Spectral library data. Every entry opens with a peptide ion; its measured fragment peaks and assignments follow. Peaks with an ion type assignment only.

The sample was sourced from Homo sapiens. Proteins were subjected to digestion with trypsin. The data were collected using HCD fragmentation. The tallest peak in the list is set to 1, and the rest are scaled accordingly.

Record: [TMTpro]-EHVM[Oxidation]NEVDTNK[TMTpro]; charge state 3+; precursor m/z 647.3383
- 110.071 0.32 H immonium
- 198.087 0.05 int(TN-H2O)
- 209.139 0.02 int(HV-CO)
- 216.097 0.04 int(TN)
- 226.082 0.03 int(NE-H2O)
- 237.134 0.03 int(HV)
- 244.092 0.08 int(NE)
- 247.111 0.03 int(VM[Oxidation])
- 262.085 0.12 int(M[Oxidation]N)
- 286.162 0.60 b2++
- 305.215 0.17 tag ion
- 325.150 0.03 int(NEV-H2O)
- 335.696 0.36 b3++
- 343.161 0.03 int(NEV)
- 361.153 0.02 int(VM[Oxidation]N)
- 391.128 0.10 int(M[Oxidation]NE)
- 400.210 0.02 b4-H2O++
- 406.263 0.05 a1+
- 409.214 0.45 b4++
- 451.321 0.32 y1+
- 466.235 0.33 b5++
- 490.195 0.03 int(VM[Oxidation]NE)
- 521.750 0.03 b6-H2O++
- 522.245 0.03 b6-NH3++
- 530.756 0.40 b6++
- 543.321 0.22 a2+
- 548.338 0.05 y2-NH3+
- 565.363 0.30 y2+
- 571.316 1.00 b2+
- 580.292 0.03 b7++
- 637.804 0.04 b8++
- 642.390 0.16 a3+
- 649.388 0.03 y3-NH3+
- 666.411 0.41 y3+
- 670.385 0.39 b3+
- 753.421 0.06 b4-CH4SO+
- 763.427 0.09 y4-H2O+
- 764.414 0.06 y4-NH3+
- 781.437 0.58 y4+
- 817.419 0.06 b4+
- 862.497 0.03 y5-H2O+
- 863.485 0.02 y5-NH3+
- 867.462 0.03 b5-CH4SO+
- 880.506 0.22 y5+
- 931.467 0.02 b5+
- 991.539 0.04 y6-H2O+
- 996.508 0.03 b6-CH4SO+
- 1009.549 0.04 y6+
- 1060.507 0.02 b6+
- 1123.590 0.04 y7+
- 1210.597 0.02 b8-CH4SO+
Assignment confidence: 0.99

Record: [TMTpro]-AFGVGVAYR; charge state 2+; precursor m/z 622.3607
- 112.087 0.08 R-NH3 immonium
- 120.081 0.12 F immonium
- 136.075 0.36 Y immonium
- 158.092 0.26 y1-NH3+
- 175.119 1.00 y1+
- 305.216 0.56 tag ion
- 321.155 0.34 y2-NH3+
- 338.182 0.10 y2+
- 348.258 0.15 a1+
- 376.252 0.35 b1+
- 392.193 0.19 y3-NH3+
- 409.218 0.10 y3+
- 523.324 0.11 b2+
- 548.280 0.07 y5-NH3+
- 565.308 0.17 y5+
- 580.341 0.51 b3+
- 679.416 0.28 b4+
- 704.375 0.10 y7-NH3+
- 721.401 0.21 y7+
- 736.433 0.94 b5+
- 807.504 0.10 a6+
- 835.500 0.30 b6+
- 851.437 0.11 y8-NH3+
- 868.465 0.36 y8+
- 906.539 0.29 b7+
Assignment confidence: 0.99

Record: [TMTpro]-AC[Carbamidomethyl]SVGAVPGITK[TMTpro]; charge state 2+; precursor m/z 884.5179
- 155.081 0.02 int(PG)
- 268.165 0.02 int(AVP)
- 305.215 0.12 tag ion
- 348.258 0.04 a1+
- 369.214 0.02 int(PGIT)
- 376.252 0.18 b1+
- 451.321 0.24 y1+
- 508.289 0.03 a2+
- 515.318 0.02 y8-NH3++
- 536.282 0.09 b2+
- 552.368 0.19 y2+
- 595.319 0.04 a3+
- 605.304 0.03 b3-H2O+
- 623.315 0.20 b3+
- 665.453 0.04 y3+
- 694.389 0.10 a4+
- 704.372 0.04 b4-H2O+
- 722.384 0.18 b4+
- 722.473 0.04 y4+
- 779.404 0.26 b5+
- 801.517 0.03 y5-H2O+
- 819.525 1.00 y5+
- 822.445 0.14 a6+
- 850.441 0.62 b6+
- 918.595 0.09 y6+
- 921.513 0.10 a7+
- 931.497 0.01 b7-H2O+
- 949.510 0.57 b7+
- 989.629 0.02 y7+
- 1046.654 0.10 y8+
- 1103.579 0.03 b9+
- 1216.668 0.03 b10+
- 1232.752 0.01 y10+
- 1392.778 0.01 y11+
Assignment confidence: 0.99

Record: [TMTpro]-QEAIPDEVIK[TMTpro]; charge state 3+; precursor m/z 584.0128
- 185.092 0.12 int(PD-CO)
- 201.123 0.03 int(EV-CO)
- 213.087 0.42 int(PD)
- 217.082 0.01 int(DE-CO)
- 229.118 0.02 int(EV)
- 245.076 0.06 int(DE)
- 282.706 0.01 y2++
- 305.214 0.08 tag ion
- 324.119 0.02 int(PDE-H2O)
- 342.129 0.55 int(PDE)
- 344.146 0.04 int(DEV)
- 405.279 0.02 a1+
- 433.273 0.14 b1+
- 441.197 0.14 int(PDEV)
- 451.320 0.76 y1+
- 502.800 0.02 y6++
- 534.320 0.06 a2+
- 554.279 0.01 int(PDEVI)
- 562.315 0.46 b2+
- 564.404 0.68 y2+
- 605.357 0.13 a3+
- 633.352 1.00 b3+
- 663.472 0.14 y3+
- 718.441 0.14 a4+
- 746.436 0.75 b4+
- 774.505 0.02 y4-H2O+
- 792.515 0.08 y4+
- 907.541 0.07 y5+
- 958.516 0.04 b6+
- 1004.596 0.09 y6+
- 1087.557 0.08 b7+
Assignment confidence: 0.99

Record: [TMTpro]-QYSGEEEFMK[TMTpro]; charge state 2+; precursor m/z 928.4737
- 120.080 0.06 F immonium
- 259.093 0.07 int(EE)
- 305.215 0.57 tag ion
- 405.280 0.29 a1+
- 433.274 1.00 b1+
- 451.320 0.92 y1+
- 568.342 0.16 a2+
- 582.362 0.47 y2+
- 596.334 0.41 b2+
- 683.366 0.40 b3+
- 729.428 0.41 y3+
- 740.390 0.13 b4+
- 840.462 0.10 y4-H2O+
- 841.438 0.09 y4-NH3+
- 858.474 0.25 y4+
- 869.435 0.28 b5+
- 919.467 0.13 precursor-H2O++
- 970.484 0.12 y5-NH3+
- 987.514 0.21 y5+
- 998.473 0.38 b6+
- 1099.522 0.18 y6-NH3+
- 1116.558 0.12 y6+
- 1127.513 0.64 b7+
- 1173.586 0.21 y7+
- 1246.589 0.08 a8+
- 1260.614 0.21 y8+
- 1274.581 0.45 b8+
- 1405.629 0.21 b9+
- 1423.668 0.28 y9+
Assignment confidence: 0.99